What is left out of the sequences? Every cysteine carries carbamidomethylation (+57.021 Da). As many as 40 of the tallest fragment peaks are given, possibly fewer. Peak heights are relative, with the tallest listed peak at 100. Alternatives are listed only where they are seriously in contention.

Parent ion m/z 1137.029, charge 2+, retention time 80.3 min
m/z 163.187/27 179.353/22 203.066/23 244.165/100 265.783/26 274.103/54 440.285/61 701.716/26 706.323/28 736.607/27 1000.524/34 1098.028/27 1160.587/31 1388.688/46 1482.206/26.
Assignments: {"b2": 203.066, "y2": 244.165, "b3": 274.103, "y4": 440.285, "y10": 1160.587, "y12": 1388.688}
First choice: SDAYATEFDLEAEEYVPVPK
Match confidence: 0.90
Mods: none
Molecular formula: C103H149N21O37
Calculated mass: 2272.0423 Da
Share of listed intensity explained: 56%
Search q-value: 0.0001
Taxon: Aspergillus brasiliensis
Observed mass: 2272.043 Da

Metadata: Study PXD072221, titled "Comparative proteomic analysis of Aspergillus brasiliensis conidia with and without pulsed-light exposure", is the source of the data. Sample organism: Aspergillus brasiliensis CBS 101740. Conditions of this sample: strain: CBS 101740; material: conidia; treatment: pulsed light; dose: 1.24 J/cm2. The protease used was trypsin. The instrument was Q Exactive HF.